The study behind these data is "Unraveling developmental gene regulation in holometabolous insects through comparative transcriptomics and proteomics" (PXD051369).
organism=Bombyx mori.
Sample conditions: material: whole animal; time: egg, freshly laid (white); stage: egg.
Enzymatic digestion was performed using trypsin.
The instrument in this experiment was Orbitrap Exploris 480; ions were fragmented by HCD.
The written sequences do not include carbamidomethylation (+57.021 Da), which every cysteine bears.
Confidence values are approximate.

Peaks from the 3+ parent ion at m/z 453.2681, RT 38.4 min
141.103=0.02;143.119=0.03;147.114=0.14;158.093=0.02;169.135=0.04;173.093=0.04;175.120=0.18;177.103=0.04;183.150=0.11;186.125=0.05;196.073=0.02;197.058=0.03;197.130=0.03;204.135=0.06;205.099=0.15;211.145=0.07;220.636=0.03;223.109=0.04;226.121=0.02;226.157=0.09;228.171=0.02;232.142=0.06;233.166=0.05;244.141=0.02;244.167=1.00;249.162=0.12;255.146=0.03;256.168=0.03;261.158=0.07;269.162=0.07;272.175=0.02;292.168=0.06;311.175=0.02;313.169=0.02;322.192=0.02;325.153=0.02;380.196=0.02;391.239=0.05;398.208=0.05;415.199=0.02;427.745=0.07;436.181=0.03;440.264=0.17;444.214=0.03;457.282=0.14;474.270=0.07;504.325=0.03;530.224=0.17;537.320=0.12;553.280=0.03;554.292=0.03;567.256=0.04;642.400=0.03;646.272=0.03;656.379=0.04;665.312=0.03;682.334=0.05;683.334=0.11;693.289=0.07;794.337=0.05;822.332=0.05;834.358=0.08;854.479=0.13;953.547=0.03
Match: LYKVPDGKPVNK, probability 99%
Molecular formula: C63H104N16O17 | Monoisotopic mass: 1356.7765 Da | Mass error: +4.4 ppm | Share of listed intensity explained: 16% | Backbone bonds with an ion: 6 of 11 | Neutral mass: 1356.782 Da
Annotated peaks: y1 147.11 | y2 261.16 | y4 457.28 | y6 642.40 | y8 854.48 | y8++ 427.75 | y9 953.55 | b4 504.33 | a2 249.16